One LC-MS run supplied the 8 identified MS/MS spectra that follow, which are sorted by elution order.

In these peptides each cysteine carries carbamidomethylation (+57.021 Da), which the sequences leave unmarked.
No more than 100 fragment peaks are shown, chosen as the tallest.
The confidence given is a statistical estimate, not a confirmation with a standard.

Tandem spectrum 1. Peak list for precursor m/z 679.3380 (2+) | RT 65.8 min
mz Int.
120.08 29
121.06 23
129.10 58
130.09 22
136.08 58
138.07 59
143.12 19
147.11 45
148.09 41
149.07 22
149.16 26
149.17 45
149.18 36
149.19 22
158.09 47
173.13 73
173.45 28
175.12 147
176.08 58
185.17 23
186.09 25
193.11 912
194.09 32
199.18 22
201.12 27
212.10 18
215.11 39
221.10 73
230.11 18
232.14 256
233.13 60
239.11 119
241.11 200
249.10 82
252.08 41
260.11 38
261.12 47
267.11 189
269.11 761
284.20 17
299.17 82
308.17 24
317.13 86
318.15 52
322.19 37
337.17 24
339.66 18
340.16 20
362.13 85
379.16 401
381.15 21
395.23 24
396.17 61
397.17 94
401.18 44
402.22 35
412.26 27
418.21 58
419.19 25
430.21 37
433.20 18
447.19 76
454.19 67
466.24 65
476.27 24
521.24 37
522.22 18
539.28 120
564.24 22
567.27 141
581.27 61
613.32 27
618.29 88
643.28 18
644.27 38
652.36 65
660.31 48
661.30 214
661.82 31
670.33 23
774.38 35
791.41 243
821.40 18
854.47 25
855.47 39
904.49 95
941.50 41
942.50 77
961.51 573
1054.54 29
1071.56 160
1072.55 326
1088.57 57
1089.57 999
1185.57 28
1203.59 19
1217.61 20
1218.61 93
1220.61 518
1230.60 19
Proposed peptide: HMQGLLPYGEGR (99%)
Precursor error: +0.4 ppm | Share of listed intensity explained: 65%
Interpreted peaks: {"175.12": "y1 +R", "232.14": "y2 +G", "418.21": "y4 +GE", "581.27": "y5 +Y", "339.66": "y6²⁺ +P", "791.41": "y7 +L", "904.49": "y8 +L", "961.51": "y9 +G", "1089.57": "y10 +Q", "1220.61": "y11 +M", "269.11": "b2 +HM", "397.17": "b3 +Q", "454.19": "b4 +G", "567.27": "b5 +L", "158.09": "y1-NH3", "215.11": "y2-NH3", "401.18": "y4-NH3", "564.24": "y5-NH3", "660.31": "y6-H2O", "661.30": "y6-NH3", "774.38": "y7-NH3", "1071.56": "y10-H2O", "1072.55": "y10-NH3", "1203.59": "y11-NH3", "379.16": "b3-H2O", "241.11": "a2", "539.28": "a5", "670.33": "precursor-H2O²⁺", "186.09": "int. QG", "233.13": "int. PY-CO", "260.11": "int. MQ", "261.12": "int. PY", "284.20": "int. GLL", "299.17": "int. QGL", "317.13": "int. MQG", "318.15": "int. PYG", "412.26": "int. QGLL", "430.21": "int. MQGL", "447.19": "int. PYGE", "136.08": "immonium Y"}
Probable second peptide in the scan: HEFSGALHGLMR, charge 2, m/z 677.84; its peaks: b2 267.11, y4 476.27, y5 613.32, y8 854.47, y9 941.50, y10 1088.57, y11 1217.61

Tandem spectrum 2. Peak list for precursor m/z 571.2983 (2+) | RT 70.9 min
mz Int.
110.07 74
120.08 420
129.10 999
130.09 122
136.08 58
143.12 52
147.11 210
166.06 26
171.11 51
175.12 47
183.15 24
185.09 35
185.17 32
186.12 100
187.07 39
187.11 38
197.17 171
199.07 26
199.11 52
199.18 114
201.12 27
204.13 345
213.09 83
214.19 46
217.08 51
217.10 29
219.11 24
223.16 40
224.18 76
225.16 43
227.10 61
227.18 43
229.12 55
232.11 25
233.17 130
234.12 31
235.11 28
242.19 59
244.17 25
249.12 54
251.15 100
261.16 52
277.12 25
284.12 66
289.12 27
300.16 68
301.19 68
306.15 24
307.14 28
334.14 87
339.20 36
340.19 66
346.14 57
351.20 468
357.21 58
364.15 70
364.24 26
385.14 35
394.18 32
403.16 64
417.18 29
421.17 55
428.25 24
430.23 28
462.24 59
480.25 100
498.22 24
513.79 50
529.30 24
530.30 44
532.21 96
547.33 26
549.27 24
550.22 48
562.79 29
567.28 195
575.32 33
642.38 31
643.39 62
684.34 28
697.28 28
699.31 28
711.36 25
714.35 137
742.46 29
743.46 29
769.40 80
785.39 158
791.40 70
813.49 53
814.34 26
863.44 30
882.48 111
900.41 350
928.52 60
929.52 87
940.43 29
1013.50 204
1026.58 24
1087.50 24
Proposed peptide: KLDAFSEFGK (99%)
Precursor error: +0.5 ppm | Share of listed intensity explained: 65%
Interpreted peaks: {"147.11": "y1 +K", "204.13": "y2 +G", "351.20": "y3 +F", "480.25": "y4 +E", "567.28": "y5 +S", "714.35": "y6 +F", "785.39": "y7 +A", "900.41": "y8 +D", "1013.50": "y9 +L", "242.19": "b2 +KL", "357.21": "b3 +D", "428.25": "b4 +A", "575.32": "b5 +F", "791.40": "b7 +SE", "129.10": "y1-H2O", "130.09": "y1-NH3", "186.12": "y2-H2O", "187.11": "y2-NH3", "462.24": "y4-H2O", "549.27": "y5-H2O", "224.18": "b2-H2O", "225.16": "b2-NH3", "339.20": "b3-H2O", "340.19": "b3-NH3", "214.19": "a2", "547.33": "a5", "562.79": "precursor-NH3²⁺", "187.07": "int. DA", "199.07": "int. SE-H2O", "201.12": "int. LD-CO", "217.08": "int. SE", "217.10": "int. FS-H2O", "219.11": "int. AF", "229.12": "int. LD", "235.11": "int. FS", "249.12": "int. EF-CO", "277.12": "int. EF", "300.16": "int. LDA", "306.15": "int. AFS", "334.14": "int. DAF", "346.14": "int. FSE-H2O", "364.15": "int. FSE", "421.17": "int. DAFS", "120.08": "immonium F"}

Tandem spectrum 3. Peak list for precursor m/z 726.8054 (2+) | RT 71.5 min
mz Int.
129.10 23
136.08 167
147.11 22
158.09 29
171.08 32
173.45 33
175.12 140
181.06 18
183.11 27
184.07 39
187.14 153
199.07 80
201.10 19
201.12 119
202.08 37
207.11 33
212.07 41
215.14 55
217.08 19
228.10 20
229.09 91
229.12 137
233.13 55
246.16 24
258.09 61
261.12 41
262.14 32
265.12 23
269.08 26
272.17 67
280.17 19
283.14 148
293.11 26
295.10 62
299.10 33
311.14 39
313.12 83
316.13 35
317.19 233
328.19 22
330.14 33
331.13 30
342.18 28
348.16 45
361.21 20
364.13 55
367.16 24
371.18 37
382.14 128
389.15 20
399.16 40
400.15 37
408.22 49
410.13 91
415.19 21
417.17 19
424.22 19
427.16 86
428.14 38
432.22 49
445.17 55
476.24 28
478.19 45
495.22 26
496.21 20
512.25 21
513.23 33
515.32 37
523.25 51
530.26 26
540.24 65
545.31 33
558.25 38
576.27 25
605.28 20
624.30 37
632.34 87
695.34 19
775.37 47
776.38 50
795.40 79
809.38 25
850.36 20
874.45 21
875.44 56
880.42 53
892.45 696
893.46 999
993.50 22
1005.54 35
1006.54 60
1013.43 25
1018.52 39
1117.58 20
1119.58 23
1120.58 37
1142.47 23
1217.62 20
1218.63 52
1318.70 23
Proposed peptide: FYEYNMEDVDK (90%)
Precursor error: +3.3 ppm | Share of listed intensity explained: 9%
Interpreted peaks: {"147.11": "y1 +K", "262.14": "y2 +D", "361.21": "y3 +V", "476.24": "y4 +D", "605.28": "y5 +E", "850.36": "y7 +NM", "1013.43": "y8 +Y", "1142.47": "y9 +E", "311.14": "b2 +FY", "129.10": "y1-H2O", "417.17": "y7-NH3²⁺", "283.14": "a2", "136.08": "immonium Y"}
Probable second peptide in the scan: ESNNLPYSLDAAR, charge 2, m/z 725.35; its peaks: y1 175.12, b2 217.08, y2 246.16, y3 317.19, b3 331.13, y4 432.22, b4 445.17, y5 545.31, b5 558.25, y6 632.34, y7 795.40, y8 892.45, y9 1005.54, y10 1119.58

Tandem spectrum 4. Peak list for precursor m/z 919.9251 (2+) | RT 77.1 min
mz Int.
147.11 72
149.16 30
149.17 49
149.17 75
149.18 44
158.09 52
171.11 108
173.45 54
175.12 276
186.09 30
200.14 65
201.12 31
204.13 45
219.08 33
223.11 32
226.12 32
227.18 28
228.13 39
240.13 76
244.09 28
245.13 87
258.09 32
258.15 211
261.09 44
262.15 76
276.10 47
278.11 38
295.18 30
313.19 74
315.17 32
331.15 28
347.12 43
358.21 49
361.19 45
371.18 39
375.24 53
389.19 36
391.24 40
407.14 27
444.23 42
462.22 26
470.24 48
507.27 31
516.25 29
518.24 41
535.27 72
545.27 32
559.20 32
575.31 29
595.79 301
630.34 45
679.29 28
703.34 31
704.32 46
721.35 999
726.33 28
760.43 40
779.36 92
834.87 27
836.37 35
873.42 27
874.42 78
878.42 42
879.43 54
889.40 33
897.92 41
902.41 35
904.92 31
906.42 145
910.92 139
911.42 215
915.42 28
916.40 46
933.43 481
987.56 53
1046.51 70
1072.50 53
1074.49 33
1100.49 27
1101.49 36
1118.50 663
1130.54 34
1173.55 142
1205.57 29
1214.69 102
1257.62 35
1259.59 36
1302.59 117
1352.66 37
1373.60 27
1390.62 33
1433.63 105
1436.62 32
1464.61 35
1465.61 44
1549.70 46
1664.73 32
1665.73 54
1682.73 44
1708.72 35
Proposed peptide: IGSMMETRPDWCISR (99%)
Precursor error: +4.5 ppm | Share of listed intensity explained: 73%
Interpreted peaks: {"175.12": "y1 +R", "262.15": "y2 +S", "375.24": "y3 +I", "535.27": "y4 +C", "721.35": "y5 +W", "836.37": "y6 +D", "933.43": "y7 +P", "545.27": "y8²⁺ +R", "595.79": "y9²⁺ +T", "834.87": "y13²⁺", "171.11": "b2 +IG", "258.15": "b3 +S", "389.19": "b4 +M", "906.42": "b8", "1118.50": "b10 +PD", "1464.61": "b12 +WC", "1664.73": "b14 +IS", "158.09": "y1-NH3", "245.13": "y2-NH3", "358.21": "y3-NH3", "518.24": "y4-NH3", "703.34": "y5-H2O", "704.32": "y5-NH3", "915.42": "y7-H2O", "916.40": "y7-NH3", "1072.50": "y8-NH3", "1173.55": "y9-NH3", "1302.59": "y10-NH3", "1433.63": "y11-NH3", "1708.72": "y14-NH3", "240.13": "b3-H2O", "371.18": "b4-H2O", "889.40": "b8-NH3", "1100.49": "b10-H2O", "361.19": "a4", "878.42": "a8", "1436.62": "a12", "910.92": "precursor-H2O²⁺", "911.42": "precursor-NH3²⁺", "201.12": "int. IS", "219.08": "int. SM", "258.09": "int. GSM-H2O", "261.09": "int. ME", "276.10": "int. GSM", "347.12": "int. WC", "407.14": "int. GSMM", "470.24": "int. TRPD", "559.20": "int. PDWC", "1101.49": "b10-H2O 13C", "1465.61": "b12 13C", "1665.73": "b14 13C"}

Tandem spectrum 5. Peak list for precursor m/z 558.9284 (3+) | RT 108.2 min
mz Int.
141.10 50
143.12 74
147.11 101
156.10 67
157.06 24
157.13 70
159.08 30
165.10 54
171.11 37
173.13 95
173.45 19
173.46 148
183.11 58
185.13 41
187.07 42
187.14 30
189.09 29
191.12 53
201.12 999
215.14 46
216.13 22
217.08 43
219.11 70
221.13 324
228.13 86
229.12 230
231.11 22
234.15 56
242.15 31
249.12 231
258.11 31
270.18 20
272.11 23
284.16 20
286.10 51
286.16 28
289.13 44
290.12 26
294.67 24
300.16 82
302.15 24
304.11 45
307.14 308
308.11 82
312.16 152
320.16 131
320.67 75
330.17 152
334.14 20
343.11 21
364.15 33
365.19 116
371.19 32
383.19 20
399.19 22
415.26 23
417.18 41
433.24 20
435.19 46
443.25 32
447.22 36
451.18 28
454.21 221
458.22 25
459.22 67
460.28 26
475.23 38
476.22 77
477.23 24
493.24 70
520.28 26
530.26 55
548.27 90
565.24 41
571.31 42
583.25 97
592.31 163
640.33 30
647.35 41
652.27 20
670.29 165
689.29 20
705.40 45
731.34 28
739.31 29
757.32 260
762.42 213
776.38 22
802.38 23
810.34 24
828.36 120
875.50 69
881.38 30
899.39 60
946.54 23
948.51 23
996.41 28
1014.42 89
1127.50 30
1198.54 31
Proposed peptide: DITFALDAASSEFCK (99%)
Precursor error: +1.6 ppm | Share of listed intensity explained: 69%
Interpreted peaks: {"147.11": "y1 +K", "307.14": "y2 +C", "454.21": "y3 +F", "583.25": "y4 +E", "670.29": "y5 +S", "757.32": "y6 +S", "828.36": "y7 +A", "899.39": "y8 +A", "1014.42": "y9 +D", "1127.50": "y10 +L", "1198.54": "y11 +A", "229.12": "b2 +DI", "330.17": "b3 +T", "477.23": "b4 +F", "548.27": "b5 +A", "776.38": "b7 +LD", "289.13": "y2-H2O", "290.12": "y2-NH3", "565.24": "y4-H2O", "652.27": "y5-H2O", "739.31": "y6-H2O", "810.34": "y7-H2O", "881.38": "y8-H2O", "996.41": "y9-H2O", "312.16": "b3-H2O", "459.22": "b4-H2O", "530.26": "b5-H2O", "201.12": "a2", "520.28": "a5", "157.13": "int. AL-CO", "159.08": "int. AS", "185.13": "int. AL", "187.07": "int. DA", "187.14": "int. IT-CO", "189.09": "int. SE-CO", "191.12": "int. FA-CO", "215.14": "int. IT", "217.08": "int. SE", "219.11": "int. FA", "221.13": "int. TF-CO", "231.11": "int. TF-H2O", "249.12": "int. TF", "258.11": "int. DAA", "286.10": "int. SSE-H2O", "300.16": "int. ALD", "302.15": "int. TFA-H2O", "304.11": "int. SSE", "308.11": "int. FC", "320.16": "int. TFA", "364.15": "int. SEF", "371.19": "int. ALDA", "433.24": "int. ITFA", "447.22": "int. FALD", "451.18": "int. SSEF"}

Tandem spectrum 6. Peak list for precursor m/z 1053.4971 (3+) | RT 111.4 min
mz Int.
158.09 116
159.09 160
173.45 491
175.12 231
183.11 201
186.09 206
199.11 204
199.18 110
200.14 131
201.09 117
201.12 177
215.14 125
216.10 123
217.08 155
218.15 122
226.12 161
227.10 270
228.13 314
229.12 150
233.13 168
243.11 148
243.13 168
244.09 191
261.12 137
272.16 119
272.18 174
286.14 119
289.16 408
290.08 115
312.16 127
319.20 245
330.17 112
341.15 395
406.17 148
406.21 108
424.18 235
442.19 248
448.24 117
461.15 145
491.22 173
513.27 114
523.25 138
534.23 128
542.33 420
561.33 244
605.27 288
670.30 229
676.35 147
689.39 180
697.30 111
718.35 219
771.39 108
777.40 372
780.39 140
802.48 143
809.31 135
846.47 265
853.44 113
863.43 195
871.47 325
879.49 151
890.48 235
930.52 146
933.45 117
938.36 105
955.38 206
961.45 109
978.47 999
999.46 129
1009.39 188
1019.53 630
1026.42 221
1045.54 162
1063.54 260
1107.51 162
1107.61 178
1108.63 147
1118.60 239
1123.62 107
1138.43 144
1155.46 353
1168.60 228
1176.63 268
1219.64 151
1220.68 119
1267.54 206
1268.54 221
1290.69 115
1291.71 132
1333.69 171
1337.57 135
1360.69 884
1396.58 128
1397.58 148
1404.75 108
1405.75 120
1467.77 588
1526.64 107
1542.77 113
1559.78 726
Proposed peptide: NAGYQYEEAEISMIPENTVEITDLETAK (99%)
Precursor error: +1.4 ppm | Share of listed intensity explained: 36%
Interpreted peaks: {"218.15": "y2 +AK", "319.20": "y3 +T", "448.24": "y4 +E", "561.33": "y5 +L", "676.35": "y6 +D", "777.40": "y7 +T", "890.48": "y8 +I", "1019.53": "y9 +E", "1118.60": "y10 +V", "1219.64": "y11 +T", "1333.69": "y12 +N", "1559.78": "y14 +PE", "780.39": "y14²⁺", "186.09": "b2 +NA", "243.11": "b3 +G", "406.17": "b4 +Y", "534.23": "b5 +Q", "697.30": "b6 +Y", "955.38": "b8 +EE", "1026.42": "b9 +A", "1155.46": "b10 +E", "1268.54": "b11 +I", "200.14": "y2-H2O", "201.12": "y2-NH3", "272.16": "y5-H2O²⁺", "330.17": "y6-NH3²⁺", "771.39": "y14-H2O²⁺", "809.31": "b7-NH3", "938.36": "b8-NH3", "1009.39": "b9-NH3", "1138.43": "b10-NH3", "1337.57": "b12-H2O", "158.09": "a2", "341.15": "int. PEN", "442.19": "int. PENT", "670.30": "int. PENTVE"}

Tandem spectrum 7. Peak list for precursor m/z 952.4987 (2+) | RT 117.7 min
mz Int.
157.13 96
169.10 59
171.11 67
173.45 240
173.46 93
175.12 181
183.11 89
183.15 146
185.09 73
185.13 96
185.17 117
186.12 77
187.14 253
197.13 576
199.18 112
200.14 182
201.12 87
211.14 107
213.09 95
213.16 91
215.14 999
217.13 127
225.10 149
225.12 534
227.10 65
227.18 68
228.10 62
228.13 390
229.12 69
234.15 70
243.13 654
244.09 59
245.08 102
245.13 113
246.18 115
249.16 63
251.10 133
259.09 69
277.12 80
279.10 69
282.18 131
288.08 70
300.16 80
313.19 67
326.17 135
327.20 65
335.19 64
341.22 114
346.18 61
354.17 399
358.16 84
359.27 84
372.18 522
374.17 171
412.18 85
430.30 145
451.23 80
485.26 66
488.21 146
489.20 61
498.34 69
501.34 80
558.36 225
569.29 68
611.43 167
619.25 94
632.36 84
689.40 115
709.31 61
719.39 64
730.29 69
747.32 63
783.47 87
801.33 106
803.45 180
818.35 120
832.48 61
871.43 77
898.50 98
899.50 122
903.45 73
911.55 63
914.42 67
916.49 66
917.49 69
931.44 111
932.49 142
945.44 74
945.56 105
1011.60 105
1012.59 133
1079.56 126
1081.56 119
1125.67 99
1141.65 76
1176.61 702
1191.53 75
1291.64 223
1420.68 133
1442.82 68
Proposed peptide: INIVSFGEGASLFYATSK (90%)
Precursor error: +5.3 ppm | Share of listed intensity explained: 6%
Interpreted peaks: {"234.15": "y2 +SK", "335.19": "y3 +T", "569.29": "y5 +YA", "228.13": "b2 +IN", "341.22": "b3 +I", "200.14": "a2"}
Probable second peptide in the scan: EIELEDPFENMGAALVK, charge 2, m/z 952.97; its peaks: b2 243.13, y2 246.18, y3 359.27, b3 372.18, y4 430.30, b4 485.26, y5 501.34, y6 558.36, y7 689.40, y8 803.45, y9 932.49, y10 1079.56, y11 1176.61, y12 1291.64, y13 1420.68

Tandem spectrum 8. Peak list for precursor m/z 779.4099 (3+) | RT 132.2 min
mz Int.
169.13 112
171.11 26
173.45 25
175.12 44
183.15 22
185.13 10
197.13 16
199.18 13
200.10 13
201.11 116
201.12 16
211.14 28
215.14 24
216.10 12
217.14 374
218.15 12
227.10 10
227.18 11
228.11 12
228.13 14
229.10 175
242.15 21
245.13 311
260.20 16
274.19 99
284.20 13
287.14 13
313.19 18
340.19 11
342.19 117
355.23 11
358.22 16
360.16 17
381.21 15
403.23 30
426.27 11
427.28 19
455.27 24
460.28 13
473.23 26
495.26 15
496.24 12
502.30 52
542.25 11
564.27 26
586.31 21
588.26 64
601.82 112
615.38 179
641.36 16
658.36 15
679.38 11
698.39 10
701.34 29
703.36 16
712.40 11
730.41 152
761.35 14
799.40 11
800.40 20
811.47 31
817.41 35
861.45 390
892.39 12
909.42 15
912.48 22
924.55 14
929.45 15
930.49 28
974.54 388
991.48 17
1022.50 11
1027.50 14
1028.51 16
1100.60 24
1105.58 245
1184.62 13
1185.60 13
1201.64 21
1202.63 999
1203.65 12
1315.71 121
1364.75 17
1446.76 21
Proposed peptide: VAGNSSVYMILTGLLNNEAEIK (90%)
Precursor error: -0.6 ppm | Share of listed intensity explained: 6%
Interpreted peaks: {"260.20": "y2 +IK", "460.28": "y4 +AE", "703.36": "y6 +NE", "817.41": "y7 +N", "930.49": "y8 +L", "1100.60": "y10 +GL", "1201.64": "y11 +T", "171.11": "b2 +VA", "228.13": "b3 +G", "909.42": "b9", "1022.50": "b10 +I", "799.40": "y7-H2O", "912.48": "y8-H2O", "1184.62": "y11-NH3", "761.35": "b8-NH3", "892.39": "b9-NH3"}

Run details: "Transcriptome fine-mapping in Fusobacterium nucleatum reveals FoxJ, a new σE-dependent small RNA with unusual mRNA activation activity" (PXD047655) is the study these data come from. The origin of the sample is Fusobacterium nucleatum subsp. nucleatum ATCC 23726. Sample details: strain: ATCC 23726; material: cells; genome: NZ_CP028109.1. Digest: trypsin. Spectra were recorded on Orbitrap Fusion using HCD fragmentation.